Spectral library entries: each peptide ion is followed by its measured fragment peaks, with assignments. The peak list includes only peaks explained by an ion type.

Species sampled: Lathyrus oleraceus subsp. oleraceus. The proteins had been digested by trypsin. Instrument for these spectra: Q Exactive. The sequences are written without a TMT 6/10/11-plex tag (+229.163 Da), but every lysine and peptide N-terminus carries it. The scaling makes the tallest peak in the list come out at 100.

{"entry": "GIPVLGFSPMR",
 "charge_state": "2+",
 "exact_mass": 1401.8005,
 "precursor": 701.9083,
 "x": [112.0873, 120.0810, 157.0972, 158.0925, 169.1337, 175.1191, 185.0922, 197.1286, 201.1057, 211.1440, 229.1005, 230.1703, 259.1970, 274.1188, 287.1917, 289.1328, 292.1292, 310.2125, 367.2341, 372.2808, 386.1857, 400.2757, 403.2122, 473.2181, 490.2443, 497.3285, 514.3054, 568.4018, 596.3972, 601.3346, 637.3093, 677.3100, 681.4859, 694.3342, 709.4810, 766.5031, 790.3890, 807.4183, 885.5745, 906.4870, 913.5731, 972.6064, 985.5319, 986.5154, 1000.6028, 1003.5396, 1116.6294, 1402.8077],
 "y": [4, 19, 2, 8, 18, 33, 5, 17, 10, 2, 9, 53, 21, 2, 100, 10, 3, 9, 8, 76, 36, 69, 16, 10, 6, 6, 4, 11, 40, 6, 3, 2, 4, 14, 17, 29, 4, 15, 7, 9, 9, 3, 3, 9, 8, 91, 5, 48],
 "label": ["immonium R-NH3", "immonium F", "SP-CO internal", "y1-NH3+", "PV-CO internal", "y1+", "SP internal", "PV internal", "PM-CO internal", "IP internal", "PM internal", "cleaved tag", "a1+", "GFS-H2O internal", "b1+", "y2-NH3+", "GFS internal", "IPV internal", "PVLG internal", "a2+", "y3-NH3+", "b2+", "y3+", "y4-NH3+", "y4+", "b3+", "PVLGF internal", "a4+", "b4+", "PVLGFS internal", "y5+", "y6-NH3+", "a5+", "y6+", "b5+", "b6+", "y7-NH3+", "y7+", "a7+", "y8+", "b7+", "a8+", "y9-H2O+", "y9-NH3+", "b8+", "y9+", "y10+", "precursor+"]}
Probability correct: 0.99

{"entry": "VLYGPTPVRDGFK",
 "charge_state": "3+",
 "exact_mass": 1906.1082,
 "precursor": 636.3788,
 "x": [112.0875, 120.0809, 136.0754, 230.1701, 238.1181, 256.1292, 301.2435, 329.2382, 376.2752, 414.3268, 442.3226, 515.7977, 523.3446, 577.3918, 580.3654, 605.3860, 606.8702, 651.8710, 662.4070, 678.3648, 695.3934, 759.4556, 832.5124, 834.4620, 842.4948, 860.5051, 1030.5857, 1047.6113, 1285.7103, 1327.7551, 1578.8820],
 "y": [3, 3, 11, 100, 3, 2, 32, 43, 21, 5, 34, 2, 7, 5, 96, 20, 6, 2, 37, 3, 19, 2, 9, 4, 4, 15, 4, 5, 4, 20, 11],
 "label": ["immonium R-NH3", "immonium F", "immonium Y", "cleaved tag", "GPT-H2O internal", "GPT internal", "a1+", "b1+", "y1+", "a2+", "b2+", "y7-NH3++", "y2+", "a3+", "y3+", "b3+", "b9++", "y10++", "b4+", "y4-NH3+", "y4+", "b5+", "a6+", "y5-NH3+", "b6-H2O+", "b6+", "y7-NH3+", "y7+", "y10-NH3+", "b10+", "y12+"]}
Probability correct: 0.99

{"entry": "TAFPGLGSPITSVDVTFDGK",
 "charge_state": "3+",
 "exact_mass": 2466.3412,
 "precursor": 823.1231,
 "x": [120.0809, 155.0813, 159.1120, 171.0763, 183.1491, 185.0920, 187.1076, 189.0869, 201.1233, 211.1444, 215.1030, 215.1391, 230.1700, 242.1136, 268.1656, 294.1812, 303.2221, 312.1915, 325.1870, 331.2174, 374.2596, 376.2754, 402.2545, 403.1820, 412.2191, 433.2968, 521.3281, 548.3235, 549.3235, 613.3188, 695.3917, 703.3959, 778.4321, 788.4849, 796.4392, 816.4816, 873.5023, 895.5076, 932.5444, 942.5241, 960.5341, 1010.5337, 1039.5746, 1109.6046, 1170.6680],
 "y": [16, 4, 5, 4, 40, 2, 9, 7, 8, 21, 5, 5, 61, 2, 6, 14, 2, 14, 2, 12, 5, 18, 37, 6, 4, 81, 20, 29, 100, 4, 29, 62, 2, 13, 36, 40, 33, 11, 16, 45, 67, 21, 5, 5, 5],
 "label": ["immonium F", "PG internal", "SV-CO internal", "TS-H2O internal", "PI-CO internal", "SP internal", "SV internal", "TS internal", "VT internal", "PI internal", "VD internal", "IT internal", "cleaved tag", "GSP internal", "PGL internal", "PIT-H2O internal", "a1+", "PIT internal", "PGLG internal", "b1+", "a2+", "y1+", "b2+", "TSVD internal", "PGLGS internal", "y2+", "a3+", "y3+", "b3+", "PITSVD internal", "y4+", "b5+", "y5-H2O+", "a6+", "y5+", "b6+", "b7+", "y6+", "a8+", "b8-H2O+", "b8+", "y7+", "b9-H2O+", "y8+", "b10+"]}
Probability correct: 0.99

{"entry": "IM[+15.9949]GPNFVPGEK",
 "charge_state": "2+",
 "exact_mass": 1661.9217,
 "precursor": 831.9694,
 "x": [230.1701, 269.1250, 284.1252, 315.2590, 343.2537, 359.1713, 376.2755, 416.1918, 426.2905, 483.3132, 490.2898, 505.3149, 562.3395, 641.3803, 659.3923, 694.4096, 758.4020, 758.4644, 841.4772, 877.4791, 905.4736, 940.5447, 1004.5393, 1256.6837, 1662.9290],
 "y": [83, 2, 1, 40, 26, 4, 20, 2, 8, 11, 5, 2, 7, 3, 100, 20, 2, 10, 22, 4, 5, 19, 2, 4, 6],
 "label": ["cleaved tag", "GPN internal", "PGE internal", "a1+", "b1+", "PNF internal", "y1+", "GPNF internal", "b2-CH4SO+", "b3-CH4SO+", "b2+", "y2+", "y3+", "y4-H2O+", "y4+", "b5-CH4SO+", "b5+", "y5+", "b6-CH4SO+", "a6+", "b6+", "b7-CH4SO+", "b7+", "y10-CH4SO+", "precursor+"]}
Probability correct: 0.99

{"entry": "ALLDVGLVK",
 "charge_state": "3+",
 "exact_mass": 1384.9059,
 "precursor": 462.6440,
 "x": [143.1177, 171.1127, 230.1700, 273.2121, 301.2070, 359.2480, 376.2753, 386.2963, 414.2910, 475.3439, 499.3790, 527.3752, 570.4174, 588.4275, 627.4361, 642.4018, 645.4481, 713.4737, 741.4717, 798.4924],
 "y": [7, 2, 20, 6, 21, 2, 65, 9, 30, 50, 2, 15, 4, 4, 1, 100, 9, 3, 10, 24],
 "label": ["GL-CO internal", "GL internal", "cleaved tag", "a1+", "b1+", "y1-NH3+", "y1+", "a2+", "b2+", "y2+", "a3+", "b3+", "y3-H2O+", "y3+", "y4-H2O+", "b4+", "y4+", "a5+", "b5+", "b6+"]}
Probability correct: 0.99